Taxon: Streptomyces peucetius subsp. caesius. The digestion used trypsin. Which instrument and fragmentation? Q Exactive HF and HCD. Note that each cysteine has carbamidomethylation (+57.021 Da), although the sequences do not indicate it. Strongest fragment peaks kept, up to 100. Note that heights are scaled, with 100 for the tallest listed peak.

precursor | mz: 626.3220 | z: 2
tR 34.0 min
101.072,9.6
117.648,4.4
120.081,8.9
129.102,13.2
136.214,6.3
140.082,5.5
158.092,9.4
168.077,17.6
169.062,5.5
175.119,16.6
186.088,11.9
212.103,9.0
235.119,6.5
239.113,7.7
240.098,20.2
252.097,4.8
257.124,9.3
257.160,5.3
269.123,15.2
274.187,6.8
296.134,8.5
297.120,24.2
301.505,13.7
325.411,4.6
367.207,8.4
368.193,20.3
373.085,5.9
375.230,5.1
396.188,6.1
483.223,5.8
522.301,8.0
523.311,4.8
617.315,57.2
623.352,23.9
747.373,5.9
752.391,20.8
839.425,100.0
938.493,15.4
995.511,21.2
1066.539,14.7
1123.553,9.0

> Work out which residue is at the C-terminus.
R (arginine).

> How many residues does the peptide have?
12 residues.

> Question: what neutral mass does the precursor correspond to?
1250.629 Da, the result of (m/z minus 1.00728) times 2.

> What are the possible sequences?
1. QGAGVSETFTVR (99%)

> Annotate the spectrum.
175.12  y1+
274.19  y2+
375.23  y3+
522.30  y4+
623.35  y5+
752.39  y6+
839.43  y7+
938.49  y8+
995.51  y9+
1066.54  y10+
186.09  b2+
257.12  b3+
257.16  y2-NH3+
368.19  y6-NH3++
168.08  b2-H2O+
169.06  b2-NH3+
239.11  b3-H2O+
240.10  b3-NH3+
296.13  b4-H2O+
297.12  b4-NH3+
396.19  b5-NH3+
483.22  b6-NH3+
101.07  a1+
158.09  a2+
617.32  prec-H2O++
120.08  Imm-F

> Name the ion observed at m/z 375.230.
The peak at m/z 375.230 belongs to y3+, i.e. the last 3 residues (TVR), charge 1+.

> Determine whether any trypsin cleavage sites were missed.
None present.

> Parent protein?
Large ribosomal subunit protein bL19 (rplS, A0ABY6ICF9), residues 51 to 62.